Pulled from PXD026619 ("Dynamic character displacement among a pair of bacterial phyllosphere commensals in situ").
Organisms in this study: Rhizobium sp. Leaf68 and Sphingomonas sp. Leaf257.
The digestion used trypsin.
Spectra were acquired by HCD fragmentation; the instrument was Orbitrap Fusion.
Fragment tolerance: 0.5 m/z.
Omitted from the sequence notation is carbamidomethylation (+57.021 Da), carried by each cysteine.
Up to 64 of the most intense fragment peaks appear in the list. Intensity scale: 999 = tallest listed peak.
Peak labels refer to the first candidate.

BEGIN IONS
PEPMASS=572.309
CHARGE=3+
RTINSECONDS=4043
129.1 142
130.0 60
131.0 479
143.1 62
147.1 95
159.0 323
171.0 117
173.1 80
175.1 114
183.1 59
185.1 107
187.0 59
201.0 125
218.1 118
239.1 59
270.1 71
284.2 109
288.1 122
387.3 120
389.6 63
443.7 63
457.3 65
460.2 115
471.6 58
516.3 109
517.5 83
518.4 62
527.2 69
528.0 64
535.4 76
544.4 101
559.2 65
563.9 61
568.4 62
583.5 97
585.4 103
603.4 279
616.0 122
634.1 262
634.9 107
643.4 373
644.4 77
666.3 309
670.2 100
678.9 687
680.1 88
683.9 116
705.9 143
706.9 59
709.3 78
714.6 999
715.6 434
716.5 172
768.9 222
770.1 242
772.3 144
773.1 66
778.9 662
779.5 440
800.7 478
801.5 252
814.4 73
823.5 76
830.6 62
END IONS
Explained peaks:
  175.1 y1+ +R
  387.3 y3+ +LV
  516.3 y4+ +E
  603.4 y5+ +S
  830.6 y7+ +NL
  678.9 y12++
  714.6 y13++ +A
  778.9 y14++ +E
  814.4 y15++ +A
  159.0 b2+ +SA
  288.1 b3+ +E
  585.4 y5-H2O+
  270.1 b3-H2O+
  131.0 a2+
  643.4 y11++ or b7+
Leading candidate: SAEAAGRLENLSELVR, very strong, 99%
Elemental formula: C71H123N23O26 | Monoisotopic mass: 1713.9010 Da | Matched intensity: 42% | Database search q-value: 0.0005 | Observed mass: 1713.905 Da | Residues the ladder does not order: A5-E9, N10-L11, L14-V15